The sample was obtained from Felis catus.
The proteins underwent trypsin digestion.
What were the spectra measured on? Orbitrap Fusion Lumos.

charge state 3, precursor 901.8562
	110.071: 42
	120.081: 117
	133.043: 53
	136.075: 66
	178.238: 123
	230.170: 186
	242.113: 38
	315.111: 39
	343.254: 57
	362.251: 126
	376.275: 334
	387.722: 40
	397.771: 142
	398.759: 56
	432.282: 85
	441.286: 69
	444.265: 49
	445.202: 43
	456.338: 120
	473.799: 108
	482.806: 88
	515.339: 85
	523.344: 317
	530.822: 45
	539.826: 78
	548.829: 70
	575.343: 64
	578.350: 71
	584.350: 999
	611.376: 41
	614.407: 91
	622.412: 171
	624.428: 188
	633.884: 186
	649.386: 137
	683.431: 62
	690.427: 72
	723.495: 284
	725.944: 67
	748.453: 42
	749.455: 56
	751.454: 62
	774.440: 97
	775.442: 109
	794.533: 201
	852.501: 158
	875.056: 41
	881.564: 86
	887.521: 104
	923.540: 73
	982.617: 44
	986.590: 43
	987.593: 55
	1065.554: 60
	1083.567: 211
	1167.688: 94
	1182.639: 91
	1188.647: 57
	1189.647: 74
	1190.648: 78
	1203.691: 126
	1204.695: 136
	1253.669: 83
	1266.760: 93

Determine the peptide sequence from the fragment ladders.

The precursor's neutral mass is 2702.547 Da, given m/z 901.8562 and charge 3+.

y ions: C-terminus first, starting mass water plus a proton (19.018):
y1 376.275: +357.257 = K(+229.16)
y2 523.344: +147.069 = F
y3 622.412: +99.068 = V
y4 751.454: +129.042 = E
y5 852.501: +101.047 = T
y6 923.540: +71.039 = A
y7 1083.567: +160.027 = C(+57.02)
y8 1182.639: +99.072 = V
y9 1253.669: +71.030 = A
Delta (MH+ - last y): 1449.89 = an unresolved gap

The b series goes from the N-terminus, and its starting value is a proton (1.007):
b1 343.254: +342.247 = L/I with the terminal +229.16
b2 456.338: +113.084 = L/I
b4 624.428: +168.090 = a gap consistent with A + P
b5 723.495: +99.067 = V
b6 794.533: +71.038 = A
b7 881.564: +87.031 = S
b8 982.617: +101.053 = T
b10 1167.688: +185.071 = a gap consistent with A + N, or G + Q
b11 1266.760: +99.072 = V

Given the precursor mass, the b ion at 1266.760 and the y ion at 1253.669 break bonds that are 184.13 apart: a gap consistent with A + L/I

Result: (tmt)-LL{168.090}VAST{185.071}V{184.13}AVC(cam)ATEVFK(tmt), incomplete where a mass is shown. Each L may be isoleucine.

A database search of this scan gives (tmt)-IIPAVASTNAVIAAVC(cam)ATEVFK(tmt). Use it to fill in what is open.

PA weighs 168.090, for the gap of 168.090.
NA weighs 185.080, for the gap of 185.071.
IA weighs 184.121, for the gap of 184.13.
Total: 2702.545 Da calculated, 2702.547 Da from the precursor.

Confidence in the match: 99%
What each peak is: 120.081 [immonium F]; 133.043 [immonium C(cam)]; 230.170 [intact tag]; 343.254 [b1+]; 376.275 [y1+]; 456.338 [b2+]; 523.344 [y2+]; 622.412 [y3+]; 624.428 [b4+]; 723.495 [b5+]; 751.454 [y4+]; 794.533 [b6+]; 852.501 [y5+]; 881.564 [b7+]; 923.540 [y6+]; 982.617 [b8+]; 1065.554 [y7-H2O+]; 1083.567 [y7+]; 1167.688 [b10+]; 1182.639 [y8+]; 1253.669 [y9+]; 1266.760 [b11+]